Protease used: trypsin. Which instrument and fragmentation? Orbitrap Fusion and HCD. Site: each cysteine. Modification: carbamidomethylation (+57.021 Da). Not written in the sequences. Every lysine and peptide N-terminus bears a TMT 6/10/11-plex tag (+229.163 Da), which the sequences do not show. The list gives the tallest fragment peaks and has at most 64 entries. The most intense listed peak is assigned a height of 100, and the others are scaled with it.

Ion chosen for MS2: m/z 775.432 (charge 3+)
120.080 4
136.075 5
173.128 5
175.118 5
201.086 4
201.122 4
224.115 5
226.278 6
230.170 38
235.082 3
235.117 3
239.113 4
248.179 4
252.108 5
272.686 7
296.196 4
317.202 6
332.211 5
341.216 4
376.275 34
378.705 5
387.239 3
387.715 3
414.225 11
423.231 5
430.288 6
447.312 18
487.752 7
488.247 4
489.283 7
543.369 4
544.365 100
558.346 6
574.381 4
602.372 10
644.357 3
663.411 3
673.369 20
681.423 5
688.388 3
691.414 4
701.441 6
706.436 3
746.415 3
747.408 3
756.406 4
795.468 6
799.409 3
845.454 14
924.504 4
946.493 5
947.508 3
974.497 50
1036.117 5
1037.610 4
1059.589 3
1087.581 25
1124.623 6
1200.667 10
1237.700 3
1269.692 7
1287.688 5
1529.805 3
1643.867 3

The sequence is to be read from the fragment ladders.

The precursor sits at m/z 775.432 with charge 3+, so the neutral mass is 2323.274 Da.

y ladder as read from the C-terminus, with water plus a proton (19.018) as the base:
y1 376.275: +357.257 = K(+229.16)
y2 447.312: +71.037 = A
y3 544.365: +97.053 = P
y4 681.423: +137.058 = H
y5 795.468: +114.045 = N
y6 924.504: +129.036 = E
y8 1124.623: +200.119 = a gap (could be L/I + S, or T + V, in either order)
y9 1237.700: +113.077 = L/I
The gap from the last y ion to the whole peptide (MH+) is 1086.58, which corresponds to an unresolved gap

b series, N-terminal end first, starting from the mass of a proton (1.007):
b1 317.202: +316.195 = S with the terminal +229.16
b2 430.288: +113.086 = L/I
b3 558.346: +128.058 = Q
b4 673.369: +115.023 = D
b6 845.454: +172.085 = a gap (could be A + T, in either order)
b7 974.497: +129.043 = E
b8 1087.581: +113.084 = L/I
b9 1200.667: +113.086 = L/I
b10 1287.688: +87.021 = S
b12 1529.805: +242.117 = a gap (could be E + L/I, or N + Q, in either order)
b13 1643.867: +114.062 = N

Between the cleavages of b 1287.688 and y 924.504, by the precursor mass: 113.10 = L/I

That gives SLQD{172.085}ELLSLENHPAK; these steps do not settle the rest. Read L as L or I.

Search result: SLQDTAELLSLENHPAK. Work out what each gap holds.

The gap of 172.085 is TA, calculated 172.085.
The peptide's calculated mass is 2323.279 Da.

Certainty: 99%
Fragment annotation:
y(1)	376.275
y(2)	447.312
y(3)	544.365
y(3)²⁺	272.686
y(4)	681.423
y(4)²⁺	341.216
y(5)	795.468
y(6)	924.504
y(8)	1124.623
y(9)	1237.700
b(1)	317.202
b(2)	430.288
b(3)	558.346
b(4)	673.369
b(6)	845.454
b(7)	974.497
b(8)	1087.581
b(9)	1200.667
b(10)	1287.688
b(12)	1529.805
b(13)	1643.867
y(4)-H2O	663.411
b(5)-H2O	756.406
b(10)-H2O	1269.692
a(8)	1059.589
int(LS-CO)	173.128
int(AE)	201.086
int(LS)	201.122
int(NH-CO)	224.115
int(HP)	235.117
int(NH)	252.108
tag ion	230.170